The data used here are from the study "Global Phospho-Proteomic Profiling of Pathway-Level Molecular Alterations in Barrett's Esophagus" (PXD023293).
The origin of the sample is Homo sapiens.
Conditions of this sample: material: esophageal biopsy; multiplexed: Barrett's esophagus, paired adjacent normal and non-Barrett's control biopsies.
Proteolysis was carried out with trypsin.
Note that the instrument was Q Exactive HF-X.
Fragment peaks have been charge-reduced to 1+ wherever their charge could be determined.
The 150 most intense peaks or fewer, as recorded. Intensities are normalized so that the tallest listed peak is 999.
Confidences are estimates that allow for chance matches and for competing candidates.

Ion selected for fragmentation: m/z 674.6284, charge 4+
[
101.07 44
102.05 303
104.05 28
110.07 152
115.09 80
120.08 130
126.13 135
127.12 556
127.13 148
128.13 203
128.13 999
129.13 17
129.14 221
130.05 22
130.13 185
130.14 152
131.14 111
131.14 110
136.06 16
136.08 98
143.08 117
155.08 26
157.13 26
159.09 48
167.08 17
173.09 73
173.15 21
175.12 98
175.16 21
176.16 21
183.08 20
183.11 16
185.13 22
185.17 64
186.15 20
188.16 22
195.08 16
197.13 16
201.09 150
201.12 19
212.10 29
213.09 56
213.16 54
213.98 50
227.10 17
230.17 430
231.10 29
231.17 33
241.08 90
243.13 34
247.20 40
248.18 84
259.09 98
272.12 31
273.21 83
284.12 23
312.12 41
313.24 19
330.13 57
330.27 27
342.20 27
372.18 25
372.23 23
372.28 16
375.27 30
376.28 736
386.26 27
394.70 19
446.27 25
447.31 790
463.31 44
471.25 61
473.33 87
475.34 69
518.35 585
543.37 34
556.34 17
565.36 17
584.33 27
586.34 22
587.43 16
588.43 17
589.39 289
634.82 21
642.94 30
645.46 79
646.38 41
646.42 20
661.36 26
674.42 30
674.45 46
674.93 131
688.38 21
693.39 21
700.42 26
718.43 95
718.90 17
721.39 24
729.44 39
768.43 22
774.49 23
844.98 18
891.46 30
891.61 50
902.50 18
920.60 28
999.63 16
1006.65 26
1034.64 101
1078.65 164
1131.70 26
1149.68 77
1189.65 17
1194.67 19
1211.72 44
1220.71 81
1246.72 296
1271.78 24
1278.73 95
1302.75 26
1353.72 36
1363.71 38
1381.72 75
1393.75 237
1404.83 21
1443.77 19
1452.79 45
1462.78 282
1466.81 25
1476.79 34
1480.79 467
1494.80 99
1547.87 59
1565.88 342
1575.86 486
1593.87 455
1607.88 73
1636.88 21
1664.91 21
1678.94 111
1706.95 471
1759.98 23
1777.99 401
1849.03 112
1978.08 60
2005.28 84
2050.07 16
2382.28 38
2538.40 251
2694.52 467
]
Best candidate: VLEELHK[TMT6plex]AEDSLLAAEEAAAK[TMT6plex] (high)
Cleavages seen: 19 of 20
Source protein: Isoform 6 of Tropomyosin alpha-1 chain (TPM1, P09493-6)
Position in protein: 60-80
Residues the ladder does not order: V1-L2
Ion assignments: 128.13 = reporter, 447.31 = y2, 376.28 = y1, 518.35 = y3, 127.12 = reporter, 1575.86 = b12-18, 1706.95 = b13, 1480.79 = b11, 1593.87 = b12, 230.17 = tag ion, 1777.99 = b14, 1565.88 = a12, 102.05 = imm. E, 589.39 = y4, 1462.78 = b11-18, 1393.75 = b10, 129.14 = reporter, 128.13 = reporter, 130.13 = reporter, 1078.65 = b7, 110.07 = imm. H, 130.14 = reporter, 201.09 = int(AE), 127.13 = reporter, 126.13 = reporter, 143.08 = int(AA), 1849.03 = b15, 131.14 = reporter, 131.14 = reporter, 259.09 = int(EE), 1278.73 = b9, 718.43 = y5, 241.08 = int(EE-18), 115.09 = int(AA-28), 1149.68 = b8, 173.09 = int(AE-28), 185.17 = a2, 471.25 = b4, 1978.08 = b16, 330.13 = int(AEE), 213.16 = b2, 1452.79 = a11, 312.12 = int(AEE-18), 243.13 = int(LE), 231.17 = tag ion isotope, 272.12 = int(AAE), 231.10 = int(EE-28), 342.20 = b3, 584.33 = b5, 700.42 = y5-18, 1302.75 = y11, 157.13 = int(LA-28), 372.18 = int(LEE), 721.39 = b6, 1759.98 = b14-18, 185.13 = int(LA), 688.38 = b10-18(2+), 693.39 = a6, 183.08 = int(AE-18), 201.12 = int(SL), 844.98 = b13-18(2+), 556.34 = a5, 129.13 = reporter, 183.11 = int(SL-18)